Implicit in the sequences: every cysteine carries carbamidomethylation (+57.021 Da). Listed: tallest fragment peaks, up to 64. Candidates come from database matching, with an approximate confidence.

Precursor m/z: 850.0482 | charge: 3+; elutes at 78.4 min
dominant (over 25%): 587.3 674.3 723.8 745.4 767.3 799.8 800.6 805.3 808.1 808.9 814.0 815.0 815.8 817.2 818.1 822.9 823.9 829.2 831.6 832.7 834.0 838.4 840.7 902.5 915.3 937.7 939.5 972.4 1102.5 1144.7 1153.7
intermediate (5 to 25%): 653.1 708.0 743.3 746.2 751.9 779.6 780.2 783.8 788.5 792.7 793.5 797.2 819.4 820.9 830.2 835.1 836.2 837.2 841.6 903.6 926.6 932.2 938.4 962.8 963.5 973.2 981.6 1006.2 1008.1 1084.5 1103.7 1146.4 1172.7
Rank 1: IEMYSPAFYAACTAGGIASCGLTH
How sure: very strong, 99%
Alternative assignments: n/a
PTMs: only the fixed ones; Molecular formula: C111H166N28O35S3; Monoisotopic mass: 2547.1233 Da; Error: -0.2 ppm; Matched intensity: 33%; Cleavages seen: 10 of 23; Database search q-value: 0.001; Termini: one end was not made by the enzyme
Peak annotations:
- 745.4: y7
- 674.3: y6
- 1102.5: b9
- 939.5: b8
- 723.8: y15^2
- 972.4: y10
- 805.3: y16^2
- 1153.7: y22^2
- 902.5: b17^2
- 587.3: y5
- 915.3: y9
- 1144.7: y12 or y22-H2O^2
- 1103.7: b9 M+1
- 746.2: y7 M+1
- 973.2: y10 M+1
- 938.4: b18^2
- 1146.4: b22^2
- 981.6: b19^2
- 653.1: y13^2
- 1084.5: b9-H2O

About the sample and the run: Proteins were subjected to digestion with trypsin. Method used for fragmentation: CID. Fragment tolerance: 0.5 m/z.